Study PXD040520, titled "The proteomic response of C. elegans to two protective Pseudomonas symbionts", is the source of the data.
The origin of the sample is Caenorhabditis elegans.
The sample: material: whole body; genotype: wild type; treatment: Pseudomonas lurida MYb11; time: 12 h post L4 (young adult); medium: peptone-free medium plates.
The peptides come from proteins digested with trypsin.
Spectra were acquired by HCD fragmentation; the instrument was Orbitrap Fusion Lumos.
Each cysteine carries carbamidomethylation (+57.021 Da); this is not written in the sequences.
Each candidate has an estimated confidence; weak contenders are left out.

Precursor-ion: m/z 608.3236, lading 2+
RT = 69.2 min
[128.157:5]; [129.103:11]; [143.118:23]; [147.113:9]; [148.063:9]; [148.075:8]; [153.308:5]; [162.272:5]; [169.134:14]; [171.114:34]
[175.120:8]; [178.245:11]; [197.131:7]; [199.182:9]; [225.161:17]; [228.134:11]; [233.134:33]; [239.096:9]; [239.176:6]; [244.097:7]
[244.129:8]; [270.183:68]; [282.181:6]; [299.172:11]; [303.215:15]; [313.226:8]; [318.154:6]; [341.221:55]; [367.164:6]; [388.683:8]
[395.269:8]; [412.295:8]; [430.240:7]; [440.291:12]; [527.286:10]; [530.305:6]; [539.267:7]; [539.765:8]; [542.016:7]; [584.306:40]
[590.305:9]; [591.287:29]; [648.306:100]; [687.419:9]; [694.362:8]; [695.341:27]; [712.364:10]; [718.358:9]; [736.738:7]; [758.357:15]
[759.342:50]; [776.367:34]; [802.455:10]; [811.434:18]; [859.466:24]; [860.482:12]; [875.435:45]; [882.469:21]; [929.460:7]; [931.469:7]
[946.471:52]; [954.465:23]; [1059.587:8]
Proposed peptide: GLVAVQGPEM(ox)AK
Probability: 99%
Other possibilities: none close
Monoisotopic mass: 1214.6329 Da
Precursor error: -0.2 ppm
Intensity explained: 63%
Cleavages seen: 7 of 11
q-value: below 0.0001
Protein match: Aminomethyltransferase (gcst-1, Q22968)
Protein positions: 172-183
Measured neutral mass: 1214.633 Da
Fragment assignments: 129.103 -> y1-H2O, 143.118 -> a2, 147.113 -> y1, 171.114 -> b2, 228.134 -> internal VQ, 270.183 -> b3, 299.172 -> internal AVQ, 313.226 -> a4, 341.221 -> b4, 388.683 -> y7^2, 412.295 -> a5, 440.291 -> b5, 527.286 -> y5-CH4SO, 584.306 -> y6-CH4SO, 591.287 -> y5, 648.306 -> y6, 712.364 -> y7-CH4SO, 758.357 -> y7-H2O, 759.342 -> y7-NH3, 776.367 -> y7, 811.434 -> y8-CH4SO, 875.435 -> y8, 882.469 -> y9-CH4SO, 946.471 -> y9